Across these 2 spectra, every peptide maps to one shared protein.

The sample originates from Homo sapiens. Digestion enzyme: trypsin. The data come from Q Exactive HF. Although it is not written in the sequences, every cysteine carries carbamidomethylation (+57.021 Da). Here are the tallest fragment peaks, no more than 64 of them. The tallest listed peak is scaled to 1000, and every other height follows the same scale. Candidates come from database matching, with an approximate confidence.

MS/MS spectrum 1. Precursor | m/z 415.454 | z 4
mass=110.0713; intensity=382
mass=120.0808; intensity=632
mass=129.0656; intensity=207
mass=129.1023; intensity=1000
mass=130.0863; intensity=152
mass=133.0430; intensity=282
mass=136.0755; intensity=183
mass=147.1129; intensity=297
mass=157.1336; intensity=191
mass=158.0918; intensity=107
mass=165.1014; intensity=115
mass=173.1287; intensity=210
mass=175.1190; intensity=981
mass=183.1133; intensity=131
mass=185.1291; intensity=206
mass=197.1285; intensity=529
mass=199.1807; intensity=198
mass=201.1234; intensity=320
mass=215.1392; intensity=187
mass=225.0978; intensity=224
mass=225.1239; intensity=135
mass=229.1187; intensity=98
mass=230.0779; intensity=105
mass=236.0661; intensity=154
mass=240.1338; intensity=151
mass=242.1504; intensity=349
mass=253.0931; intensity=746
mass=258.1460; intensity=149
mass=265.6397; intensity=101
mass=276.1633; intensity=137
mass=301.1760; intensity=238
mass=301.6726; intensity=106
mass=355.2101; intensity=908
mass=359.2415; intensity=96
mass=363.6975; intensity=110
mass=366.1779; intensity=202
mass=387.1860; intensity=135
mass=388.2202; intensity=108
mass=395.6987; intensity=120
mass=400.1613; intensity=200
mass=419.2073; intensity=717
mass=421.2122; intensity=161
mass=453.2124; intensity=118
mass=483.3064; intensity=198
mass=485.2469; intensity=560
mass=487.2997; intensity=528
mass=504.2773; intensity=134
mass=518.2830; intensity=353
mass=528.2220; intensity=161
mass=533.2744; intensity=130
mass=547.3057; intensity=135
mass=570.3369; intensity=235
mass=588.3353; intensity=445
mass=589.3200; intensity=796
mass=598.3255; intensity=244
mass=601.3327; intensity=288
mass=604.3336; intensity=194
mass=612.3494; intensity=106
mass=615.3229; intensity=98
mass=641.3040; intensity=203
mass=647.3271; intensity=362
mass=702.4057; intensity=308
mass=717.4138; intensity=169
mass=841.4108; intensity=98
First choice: IDHFQLDNEKPM(+15.99)R 0.99
Labelled peaks: 175.12 -> y1 | 355.21 -> y3-CH4SO | 419.21 -> y3 | 120.08 -> imm. F | 110.07 -> imm. H | 201.12 -> a2 | 641.30 -> b5 | 366.18 -> b3 | 400.16 -> int. DHF | 483.31 -> y4-CH4SO | 528.22 -> int. DHFQ | 421.21 -> y7-CH4SO(2+) | 547.31 -> y4 | 387.19 -> y6-NH3(2+) | 395.70 -> y6(2+) | 453.21 -> y7(2+) | 363.70 -> y6-CH4SO(2+) | 158.09 -> y1-NH3 | 612.35 -> y5-CH4SO | 265.64 -> y4-NH3(2+) | 229.12 -> b2

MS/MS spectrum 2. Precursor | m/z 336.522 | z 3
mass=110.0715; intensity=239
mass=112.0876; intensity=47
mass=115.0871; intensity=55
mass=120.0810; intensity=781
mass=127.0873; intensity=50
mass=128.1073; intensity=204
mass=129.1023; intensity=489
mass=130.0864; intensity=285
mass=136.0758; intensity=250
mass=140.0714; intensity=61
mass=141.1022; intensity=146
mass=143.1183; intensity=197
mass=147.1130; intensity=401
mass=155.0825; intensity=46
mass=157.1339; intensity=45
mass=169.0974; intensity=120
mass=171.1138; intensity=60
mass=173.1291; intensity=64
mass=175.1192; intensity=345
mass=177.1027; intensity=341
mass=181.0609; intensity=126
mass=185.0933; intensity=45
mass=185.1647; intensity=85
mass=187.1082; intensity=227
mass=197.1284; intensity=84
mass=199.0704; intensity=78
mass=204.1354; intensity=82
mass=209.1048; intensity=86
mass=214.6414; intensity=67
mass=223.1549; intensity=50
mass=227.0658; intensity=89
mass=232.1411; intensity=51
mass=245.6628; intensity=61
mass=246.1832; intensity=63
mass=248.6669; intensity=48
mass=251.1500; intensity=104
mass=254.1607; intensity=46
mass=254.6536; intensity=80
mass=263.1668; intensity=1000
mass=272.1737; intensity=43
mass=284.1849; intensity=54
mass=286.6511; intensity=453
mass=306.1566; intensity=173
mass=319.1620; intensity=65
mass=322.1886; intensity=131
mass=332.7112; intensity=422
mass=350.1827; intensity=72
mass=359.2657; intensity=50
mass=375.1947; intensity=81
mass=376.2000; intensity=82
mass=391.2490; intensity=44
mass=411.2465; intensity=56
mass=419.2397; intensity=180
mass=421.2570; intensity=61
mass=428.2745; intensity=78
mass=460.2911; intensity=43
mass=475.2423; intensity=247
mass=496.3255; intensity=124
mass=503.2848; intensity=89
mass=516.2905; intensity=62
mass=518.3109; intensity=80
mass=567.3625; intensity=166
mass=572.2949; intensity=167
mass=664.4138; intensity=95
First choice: EDVPAHLVK 0.99
Labelled peaks: 129.10 -> y1-H2O | 332.71 -> y6(2+) | 147.11 -> y1 | 130.09 -> y1-NH3 | 110.07 -> imm. H | 419.24 -> int. PAHL | 306.16 -> int. PAH | 567.36 -> y5 | 322.19 -> int. AHL | 496.33 -> y4 | 664.41 -> y6 | 227.07 -> b2-H2O | 518.31 -> int. PAHLV | 246.18 -> y2 | 421.26 -> int. AHLV | 284.18 -> y5(2+) | 359.27 -> y3 | 248.67 -> y4(2+)

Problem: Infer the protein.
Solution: Coiled-coil domain-containing protein 80 (CCDC80, Q76M96).

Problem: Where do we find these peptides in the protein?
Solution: IDHFQLDNEKPMR (673-685), EDVPAHLVK (843-851).

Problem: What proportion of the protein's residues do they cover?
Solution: 2% of the sequence (22 out of 950 residues).